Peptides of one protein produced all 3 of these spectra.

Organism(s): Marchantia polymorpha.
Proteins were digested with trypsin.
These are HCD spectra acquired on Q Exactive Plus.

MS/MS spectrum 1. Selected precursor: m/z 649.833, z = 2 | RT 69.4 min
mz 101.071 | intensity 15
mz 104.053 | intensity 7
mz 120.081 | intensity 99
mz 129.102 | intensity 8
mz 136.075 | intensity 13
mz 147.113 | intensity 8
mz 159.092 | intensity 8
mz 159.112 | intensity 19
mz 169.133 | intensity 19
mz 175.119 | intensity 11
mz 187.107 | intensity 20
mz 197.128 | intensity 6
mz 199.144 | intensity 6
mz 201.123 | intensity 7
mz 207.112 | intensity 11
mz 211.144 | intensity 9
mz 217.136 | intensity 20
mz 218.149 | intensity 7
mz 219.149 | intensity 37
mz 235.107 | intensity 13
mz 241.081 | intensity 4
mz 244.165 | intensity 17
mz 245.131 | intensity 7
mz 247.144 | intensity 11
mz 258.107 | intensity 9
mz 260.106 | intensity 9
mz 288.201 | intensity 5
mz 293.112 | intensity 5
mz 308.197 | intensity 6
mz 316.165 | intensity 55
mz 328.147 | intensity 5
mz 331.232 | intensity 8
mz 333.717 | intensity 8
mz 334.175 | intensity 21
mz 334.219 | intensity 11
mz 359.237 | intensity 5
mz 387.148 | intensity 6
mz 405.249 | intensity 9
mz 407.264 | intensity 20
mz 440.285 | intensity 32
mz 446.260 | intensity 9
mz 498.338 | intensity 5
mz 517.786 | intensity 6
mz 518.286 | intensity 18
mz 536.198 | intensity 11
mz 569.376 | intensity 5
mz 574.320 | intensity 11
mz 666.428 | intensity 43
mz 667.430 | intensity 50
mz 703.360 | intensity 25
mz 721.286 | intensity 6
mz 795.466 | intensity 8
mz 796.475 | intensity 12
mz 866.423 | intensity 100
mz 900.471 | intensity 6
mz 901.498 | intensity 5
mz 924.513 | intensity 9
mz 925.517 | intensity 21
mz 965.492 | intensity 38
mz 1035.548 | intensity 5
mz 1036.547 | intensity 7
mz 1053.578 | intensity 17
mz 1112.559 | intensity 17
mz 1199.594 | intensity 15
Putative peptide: VSFVYEQDIAK (0.99)
Annotation:
147.113: y1
218.149: y2
331.232: y3
446.260: y4
574.320: y5
703.360: y6
866.423: y7
965.492: y8
1112.559: y9
1199.594: y10
187.107: b2
334.175: b3
129.102: y1-18
201.123: y2-17
316.165: b3-18
159.112: a2
207.112: int. SF-28
219.149: int. FV-28
235.107: int. SF
247.144: int. FV
258.107: int. EQ
293.112: int. YE
536.198: int. YEQD
101.071: imm(Q)
120.081: imm(F)
136.075: imm(Y)
Likely interfering peptide: IMQEEPPLALR, 2+, precursor 648.85. Ions: y1 175.119, b2 245.131, y2 288.201, y3 359.237, y5 569.376, y6 666.428, y7 795.466, y8 924.513

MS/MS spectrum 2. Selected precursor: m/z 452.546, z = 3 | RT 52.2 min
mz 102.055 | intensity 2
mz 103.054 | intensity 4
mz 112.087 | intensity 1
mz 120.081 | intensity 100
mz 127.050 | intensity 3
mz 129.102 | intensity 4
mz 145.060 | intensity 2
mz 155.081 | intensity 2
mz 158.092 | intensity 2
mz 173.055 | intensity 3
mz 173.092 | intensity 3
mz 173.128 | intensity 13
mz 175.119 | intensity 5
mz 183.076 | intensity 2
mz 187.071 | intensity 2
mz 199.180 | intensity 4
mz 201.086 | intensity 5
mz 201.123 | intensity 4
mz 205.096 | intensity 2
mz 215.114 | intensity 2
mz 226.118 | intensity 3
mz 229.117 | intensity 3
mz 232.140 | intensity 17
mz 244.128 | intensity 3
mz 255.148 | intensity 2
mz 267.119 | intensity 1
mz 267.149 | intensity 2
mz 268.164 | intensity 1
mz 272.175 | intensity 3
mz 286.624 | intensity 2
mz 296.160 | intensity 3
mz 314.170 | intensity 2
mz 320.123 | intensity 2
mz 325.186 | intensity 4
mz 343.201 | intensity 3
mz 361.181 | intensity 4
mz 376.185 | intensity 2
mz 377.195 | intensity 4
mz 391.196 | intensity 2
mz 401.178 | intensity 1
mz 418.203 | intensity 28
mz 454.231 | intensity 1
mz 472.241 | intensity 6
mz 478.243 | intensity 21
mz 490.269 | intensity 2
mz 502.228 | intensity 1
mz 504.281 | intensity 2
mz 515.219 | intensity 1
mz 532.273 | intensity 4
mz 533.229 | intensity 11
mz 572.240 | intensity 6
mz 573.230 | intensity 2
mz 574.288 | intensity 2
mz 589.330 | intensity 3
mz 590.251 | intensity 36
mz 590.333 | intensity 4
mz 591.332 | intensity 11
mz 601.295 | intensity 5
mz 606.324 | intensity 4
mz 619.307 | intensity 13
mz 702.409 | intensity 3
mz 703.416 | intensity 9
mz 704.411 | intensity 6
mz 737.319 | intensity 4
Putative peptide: DKVEFFGDGEGR (0.99)
Annotation:
175.119: y1
232.140: y2
361.181: y3
418.203: y4
533.229: y5
267.119: y5(2+)
590.251: y6
737.319: y7
244.128: b2
343.201: b3
472.241: b4
619.307: b5
158.092: y1-17
215.114: y2-17
401.178: y4-17
515.219: y5-18
572.240: y6-18
573.230: y6-17
286.624: y6-18(2+)
226.118: b2-18
325.186: b3-18
454.231: b4-18
601.295: b5-18
145.060: int. GD-28
173.055: int. GD
187.071: int. GE
201.123: int. VE-28
205.096: int. FG
229.117: int. VE
320.123: int. FGD
376.185: int. VEF
504.281: int. KVEF
102.055: imm(E)
112.087: imm(R-17)
120.081: imm(F)

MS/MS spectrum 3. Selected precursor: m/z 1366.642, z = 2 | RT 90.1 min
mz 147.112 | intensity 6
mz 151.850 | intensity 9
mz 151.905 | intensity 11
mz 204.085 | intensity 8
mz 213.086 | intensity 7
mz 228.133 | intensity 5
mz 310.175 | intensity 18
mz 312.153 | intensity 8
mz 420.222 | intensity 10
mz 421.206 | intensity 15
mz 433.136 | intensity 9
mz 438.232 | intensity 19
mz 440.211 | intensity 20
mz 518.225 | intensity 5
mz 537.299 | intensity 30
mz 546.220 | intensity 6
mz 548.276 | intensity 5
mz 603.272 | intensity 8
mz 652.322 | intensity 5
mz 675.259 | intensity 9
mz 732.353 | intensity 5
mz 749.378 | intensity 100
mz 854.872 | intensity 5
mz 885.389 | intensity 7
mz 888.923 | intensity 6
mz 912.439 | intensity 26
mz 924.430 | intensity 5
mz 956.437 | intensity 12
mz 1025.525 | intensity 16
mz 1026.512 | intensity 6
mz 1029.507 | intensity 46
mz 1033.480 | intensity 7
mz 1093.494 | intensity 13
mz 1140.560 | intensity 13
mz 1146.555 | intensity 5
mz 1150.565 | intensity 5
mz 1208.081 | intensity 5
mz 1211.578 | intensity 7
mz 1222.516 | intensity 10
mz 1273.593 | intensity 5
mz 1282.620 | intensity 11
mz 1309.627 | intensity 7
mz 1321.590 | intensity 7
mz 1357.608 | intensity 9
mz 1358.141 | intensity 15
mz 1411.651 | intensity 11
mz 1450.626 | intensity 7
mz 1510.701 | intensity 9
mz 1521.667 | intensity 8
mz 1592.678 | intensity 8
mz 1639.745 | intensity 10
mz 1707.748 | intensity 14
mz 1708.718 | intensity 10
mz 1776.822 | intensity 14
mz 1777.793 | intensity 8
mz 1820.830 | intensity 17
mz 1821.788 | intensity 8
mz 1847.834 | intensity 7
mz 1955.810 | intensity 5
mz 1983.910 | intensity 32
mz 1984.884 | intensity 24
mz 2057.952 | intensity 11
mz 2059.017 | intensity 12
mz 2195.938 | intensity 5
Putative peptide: GEMDLEPLAHEVEAADLYPDVQYK (0.99)
Annotation:
147.112: y1
310.175: y2
438.232: y3
537.299: y4
652.322: y5
749.378: y6
912.439: y7
1025.525: y8
1140.560: y9
1211.578: y10
1282.620: y11
1411.651: y12
1639.745: y14
1776.822: y15
888.923: y15(2+)
1847.834: y16
924.430: y16(2+)
1029.507: y18(2+)
1150.565: y20(2+)
1208.081: y21(2+)
1273.593: y22(2+)
433.136: b4
546.220: b5
675.259: b6
885.389: b8
956.437: b9
1093.494: b10
1222.516: b11
1321.590: b12
1450.626: b13
1521.667: b14
1707.748: b16
1820.830: b17
1983.910: b18
2195.938: b20
420.222: y3-18
421.206: y3-17
732.353: y6-17
518.225: a5
1357.608: precursor-18(2+)
1358.141: precursor-17(2+)
213.086: int. PD
228.133: int. VQ
312.153: int. PDV
440.211: int. PDVQ
548.276: int. PLAHE
603.272: int. PDVQY

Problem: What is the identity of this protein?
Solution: NmrA-like domain-containing protein (AXG93_1487s1260, A0A176WN54).

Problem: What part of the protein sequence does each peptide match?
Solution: DKVEFFGDGEGR (175-186), VSFVYEQDIAK (187-197), GEMDLEPLAHEVEAADLYPDVQYK (281-304).

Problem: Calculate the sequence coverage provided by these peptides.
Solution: 47 of 314 residues (15%).